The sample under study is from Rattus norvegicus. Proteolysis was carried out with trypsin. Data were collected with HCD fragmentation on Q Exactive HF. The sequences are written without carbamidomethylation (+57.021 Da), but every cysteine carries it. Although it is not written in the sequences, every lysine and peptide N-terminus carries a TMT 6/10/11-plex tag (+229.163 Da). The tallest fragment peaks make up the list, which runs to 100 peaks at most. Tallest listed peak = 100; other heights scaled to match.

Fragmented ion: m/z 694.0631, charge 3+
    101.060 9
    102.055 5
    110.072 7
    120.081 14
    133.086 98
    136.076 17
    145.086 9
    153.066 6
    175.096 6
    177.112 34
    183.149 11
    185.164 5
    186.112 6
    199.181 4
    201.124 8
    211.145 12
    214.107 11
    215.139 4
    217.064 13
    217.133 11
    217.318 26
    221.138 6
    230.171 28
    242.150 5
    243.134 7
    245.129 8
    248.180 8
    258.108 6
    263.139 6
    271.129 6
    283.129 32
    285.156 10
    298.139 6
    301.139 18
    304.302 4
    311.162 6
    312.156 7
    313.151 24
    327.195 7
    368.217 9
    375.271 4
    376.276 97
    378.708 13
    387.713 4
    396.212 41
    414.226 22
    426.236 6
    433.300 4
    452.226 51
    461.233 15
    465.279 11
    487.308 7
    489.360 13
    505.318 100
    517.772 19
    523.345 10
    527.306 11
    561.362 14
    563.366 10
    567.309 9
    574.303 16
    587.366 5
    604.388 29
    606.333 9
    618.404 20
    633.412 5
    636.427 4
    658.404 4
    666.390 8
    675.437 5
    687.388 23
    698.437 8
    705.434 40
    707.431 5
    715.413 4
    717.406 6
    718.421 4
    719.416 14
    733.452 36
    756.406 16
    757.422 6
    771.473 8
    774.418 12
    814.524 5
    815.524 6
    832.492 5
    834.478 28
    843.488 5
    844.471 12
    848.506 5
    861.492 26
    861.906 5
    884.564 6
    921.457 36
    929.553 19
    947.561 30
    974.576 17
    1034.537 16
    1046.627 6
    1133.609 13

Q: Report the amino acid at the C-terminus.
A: Lysine, written K.

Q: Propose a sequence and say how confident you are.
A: SAADLSM[+15.9949]LVLESLEK
Estimated confidence: near certain
Close rivals: none

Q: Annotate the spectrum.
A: 505.318 is y2+; 376.276 is y1+; 705.434 is y4+; 921.457 is b7+; 947.561 is y6+; 834.478 is y5+; 230.171 is intact tag; 687.388 is b5+; 618.404 is y3+; 929.553 is y6-H2O+; 1034.537 is b8+; 756.406 is b6-H2O+; 574.303 is b4+; 1133.609 is b9+; 774.418 is b6+; 465.279 is y6-H2O++; 487.308 is y2-H2O+; 1046.627 is y7+; 258.108 is internal AAD; 102.055 is immonium E

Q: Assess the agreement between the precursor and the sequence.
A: That is an error of +6.5 ppm, since the calculated m/z is 694.0586.

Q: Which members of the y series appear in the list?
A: y1, y2, y3, y4, y5, y6 and y7.

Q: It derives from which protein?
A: Sad1 and UNC84 domain containing 1 (Get4, A0A8I6A965), residues 84 to 98.